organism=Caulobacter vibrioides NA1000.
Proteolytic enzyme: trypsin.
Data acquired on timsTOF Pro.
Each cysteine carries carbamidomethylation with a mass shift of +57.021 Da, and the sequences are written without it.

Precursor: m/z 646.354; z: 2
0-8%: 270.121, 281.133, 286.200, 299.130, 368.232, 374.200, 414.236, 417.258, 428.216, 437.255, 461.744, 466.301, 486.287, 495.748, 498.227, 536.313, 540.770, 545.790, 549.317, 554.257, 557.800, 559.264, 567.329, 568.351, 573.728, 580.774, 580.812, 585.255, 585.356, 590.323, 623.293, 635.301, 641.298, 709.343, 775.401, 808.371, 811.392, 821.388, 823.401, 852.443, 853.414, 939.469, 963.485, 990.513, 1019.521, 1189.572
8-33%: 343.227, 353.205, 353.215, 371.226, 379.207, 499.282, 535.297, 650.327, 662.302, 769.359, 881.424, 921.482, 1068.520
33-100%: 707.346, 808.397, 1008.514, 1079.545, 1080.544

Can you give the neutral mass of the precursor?
Subtract 1.00728 from the m/z and multiply the result by 2: 1290.693 Da.

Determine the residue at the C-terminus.
Arginine, symbol R.

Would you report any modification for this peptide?
Negative.

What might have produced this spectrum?
IVASITGDGVFGR
Confidence: confident
Close rivals: none found

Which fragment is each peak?
808.40 y8
1080.54 y11 13C
707.35 y7
1079.55 y11
1008.51 y10
371.23 b4
921.48 y9
535.30 y5
650.33 y6
353.22 b4-H2O
379.21 y3
990.51 y10-H2O
585.36 b6
466.30 b5-H2O
495.75 y10-H2O++
580.81 y12-H2O++

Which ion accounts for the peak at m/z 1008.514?
The identity of the m/z 1008.514 peak is y10: the last 10 residues (SITGDGVFGR), charge 1+.

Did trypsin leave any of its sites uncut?
No missed cleavages.